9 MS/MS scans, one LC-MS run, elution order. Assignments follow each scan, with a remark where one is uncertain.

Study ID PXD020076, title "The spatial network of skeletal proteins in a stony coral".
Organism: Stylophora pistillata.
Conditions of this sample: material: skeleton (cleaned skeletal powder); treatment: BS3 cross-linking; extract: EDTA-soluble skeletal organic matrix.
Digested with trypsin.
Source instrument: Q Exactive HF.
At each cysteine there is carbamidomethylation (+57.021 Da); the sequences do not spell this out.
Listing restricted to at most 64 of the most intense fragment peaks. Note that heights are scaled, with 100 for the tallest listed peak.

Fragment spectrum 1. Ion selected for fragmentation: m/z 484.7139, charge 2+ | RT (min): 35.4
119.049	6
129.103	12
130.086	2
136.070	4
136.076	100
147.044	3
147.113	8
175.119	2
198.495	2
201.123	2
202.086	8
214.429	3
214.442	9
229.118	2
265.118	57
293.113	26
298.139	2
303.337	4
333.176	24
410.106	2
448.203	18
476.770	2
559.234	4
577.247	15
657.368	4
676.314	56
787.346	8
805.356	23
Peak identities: 147.113 y1 | 333.176 y3 | 448.203 y4 | 577.247 y5 | 676.314 y6 | 805.356 y7 | 293.113 b2 | 129.103 y1-18 | 130.086 y1-17 | 559.234 y5-18 | 787.346 y7-18 | 265.118 a2 | 201.123 internal EV-28 | 229.118 internal EV | 136.076 imm. Y
Proposed peptide: YEVEDGEK, firm
Matched intensity: 88%
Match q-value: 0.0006
Organism: Stylophora pistillata

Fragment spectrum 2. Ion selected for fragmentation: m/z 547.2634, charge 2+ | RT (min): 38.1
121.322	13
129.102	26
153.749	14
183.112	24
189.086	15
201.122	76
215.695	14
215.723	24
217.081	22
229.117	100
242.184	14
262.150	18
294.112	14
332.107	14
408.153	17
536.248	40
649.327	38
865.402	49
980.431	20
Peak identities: 294.112 y2 | 408.153 y3 | 536.248 y4 | 649.327 y5 | 865.402 y7 | 980.431 y8 | 229.117 b2 | 201.122 a2 | 189.086 internal SE-28 | 217.081 internal SE | 242.184 internal LK | 332.107 internal DSE
Proposed peptide: LDSELKNM(ox)Q, firm
Matched intensity: 76%
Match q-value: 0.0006
Organism: Homo sapiens

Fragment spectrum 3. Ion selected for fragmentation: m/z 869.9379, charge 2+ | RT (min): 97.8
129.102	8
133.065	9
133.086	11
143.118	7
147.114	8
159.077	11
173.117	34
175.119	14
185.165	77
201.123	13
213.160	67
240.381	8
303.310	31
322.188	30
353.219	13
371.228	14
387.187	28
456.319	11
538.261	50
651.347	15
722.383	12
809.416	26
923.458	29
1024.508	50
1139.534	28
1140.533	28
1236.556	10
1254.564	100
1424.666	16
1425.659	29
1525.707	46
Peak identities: 175.119 y1 | 322.188 y2 | 538.261 y4 | 651.347 y5 | 722.383 y6 | 809.416 y7 | 923.458 y8 | 1024.508 y9 | 1139.534 y10 | 1254.564 y11 | 1424.666 y13 | 1525.707 y14 | 213.160 b2 | 371.228 b4 | 1236.556 y11-18 | 353.219 b4-18 | 185.165 a2 | 159.077 internal TG | 201.123 internal VT | 387.187 internal TGIN(deam) | 1140.533 y10 13C | 1425.659 y13 13C
Proposed peptide: LVTGIN(deam)DTNSAISEFR picked at isotope +1, good
Matched intensity: 85%
Organism: Stylophora pistillata

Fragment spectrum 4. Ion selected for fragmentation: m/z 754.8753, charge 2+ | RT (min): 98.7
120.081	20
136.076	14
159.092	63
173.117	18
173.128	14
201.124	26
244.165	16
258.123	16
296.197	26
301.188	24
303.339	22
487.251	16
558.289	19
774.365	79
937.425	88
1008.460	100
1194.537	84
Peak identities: 244.165 y2 | 301.188 y3 | 487.251 y5 | 558.289 y6 | 774.365 y8 | 937.425 y9 | 1008.460 y10 | 1194.537 y11 | 201.124 b2 | 296.197 b3-18 | 173.128 a2 | 258.123 internal WA | 136.076 imm. Y | 159.092 imm. W
Proposed peptide: ISIWAYSEAGEGPK picked at isotope +1, firm
Matched intensity: 91%
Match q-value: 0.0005
Organism: Stylophora pistillata

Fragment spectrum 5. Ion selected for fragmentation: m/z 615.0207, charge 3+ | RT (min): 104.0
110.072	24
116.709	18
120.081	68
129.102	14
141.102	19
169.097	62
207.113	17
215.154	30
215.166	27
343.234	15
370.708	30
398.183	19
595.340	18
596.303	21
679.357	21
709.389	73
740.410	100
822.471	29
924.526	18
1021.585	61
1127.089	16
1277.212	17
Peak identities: 343.234 y3 | 740.410 y6 | 370.708 y6^2 | 924.526 y8 | 1021.585 y9 | 595.340 b6 | 709.389 b7 | 822.471 b8 | 129.102 y1-18 | 141.102 internal PA-28 | 169.097 internal PA | 398.183 internal PYH | 596.303 internal PVN(deam)VAN | 679.357 internal PALPYH | 110.072 imm. H
Proposed peptide: IPVN(deam)VANIPALPYHPVK, tentative or IPVNVAN(deam)IPALPYHPVK, tentative
These differ only in where the modification sits.
Organism: Stylophora pistillata

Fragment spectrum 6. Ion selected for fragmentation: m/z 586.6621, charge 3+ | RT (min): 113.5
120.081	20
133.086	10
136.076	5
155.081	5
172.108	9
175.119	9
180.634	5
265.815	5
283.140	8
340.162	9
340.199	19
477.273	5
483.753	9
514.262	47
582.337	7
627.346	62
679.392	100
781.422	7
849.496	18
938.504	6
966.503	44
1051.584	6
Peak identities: 175.119 y1 | 582.337 y4 | 679.392 y5 | 340.199 y5^2 | 849.496 y7 | 514.262 b4 | 627.346 b5 | 781.422 b7 | 966.503 b9 | 483.753 b9^2 | 938.504 a9 | 155.081 internal PG | 283.140 internal PGQ | 340.162 internal PGQG | 120.081 imm. F
Proposed peptide: REIDIPGQGLPFFLR, firm
Matched intensity: 89%
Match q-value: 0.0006
Organism: Stylophora pistillata

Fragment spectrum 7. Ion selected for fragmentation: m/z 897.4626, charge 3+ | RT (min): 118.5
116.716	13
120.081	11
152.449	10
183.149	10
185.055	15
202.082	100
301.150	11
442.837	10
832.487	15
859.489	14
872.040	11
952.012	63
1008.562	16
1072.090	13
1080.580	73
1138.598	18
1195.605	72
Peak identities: 952.012 y16^2 | 1008.562 y17^2 | 1080.580 y19^2 | 202.082 b2 | 301.150 b3 | 1072.090 y19-17^2 | 185.055 b2-17
Proposed peptide: SNVNN(deam)GSIGEIYTLLQLDRETVPR picked at isotope +1, tentative

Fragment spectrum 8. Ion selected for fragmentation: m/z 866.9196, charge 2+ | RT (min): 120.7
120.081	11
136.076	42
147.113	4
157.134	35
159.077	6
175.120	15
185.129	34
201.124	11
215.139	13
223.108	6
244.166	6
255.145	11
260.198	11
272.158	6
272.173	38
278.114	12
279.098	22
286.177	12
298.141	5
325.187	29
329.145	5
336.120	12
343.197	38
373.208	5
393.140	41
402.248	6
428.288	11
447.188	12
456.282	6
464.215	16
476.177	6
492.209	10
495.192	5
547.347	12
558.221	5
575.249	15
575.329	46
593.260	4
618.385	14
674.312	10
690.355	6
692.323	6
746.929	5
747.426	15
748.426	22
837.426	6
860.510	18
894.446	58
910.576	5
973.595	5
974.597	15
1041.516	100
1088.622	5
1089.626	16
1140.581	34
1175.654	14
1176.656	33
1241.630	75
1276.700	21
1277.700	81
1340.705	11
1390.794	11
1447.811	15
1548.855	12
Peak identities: 175.120 y1 | 272.173 y2 | 575.329 y5 | 690.355 y6 | 837.426 y7 | 894.446 y8 | 1041.516 y9 | 1140.581 y10 | 1241.630 y11 | 1340.705 y12 | 278.114 b3 | 393.140 b4 | 492.209 b5 | 593.260 b6 | 692.323 b7 | 255.145 y2-17 | 575.249 b6-18 | 674.312 b7-18 | 464.215 a5 | 201.124 internal VT | 279.098 internal YN(deam) | 336.120 internal GYN(deam) | 120.081 imm. F | 136.076 imm. Y
Proposed peptide: GGYN(deam)VTVFGFDFGVPR, good
Matched intensity: 51%
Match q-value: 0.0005

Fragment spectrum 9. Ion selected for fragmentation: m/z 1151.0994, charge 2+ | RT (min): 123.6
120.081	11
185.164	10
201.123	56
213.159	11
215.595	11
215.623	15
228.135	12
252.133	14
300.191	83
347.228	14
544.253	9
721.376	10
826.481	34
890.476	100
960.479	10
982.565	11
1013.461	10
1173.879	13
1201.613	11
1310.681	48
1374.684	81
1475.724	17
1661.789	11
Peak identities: 347.228 y3 | 890.476 y7 | 1374.684 y11 | 1475.724 y12 | 1661.789 y14 | 201.123 b2 | 300.191 b3 | 826.481 y7-64 | 1310.681 y11-64 | 185.164 internal LV-28 | 213.159 internal LV | 228.135 internal IGG
Proposed peptide: SLVIGGLN(deam)ATPNSWPWM(ox)ISLK, good
Matched intensity: 79%
Organism: Stylophora pistillata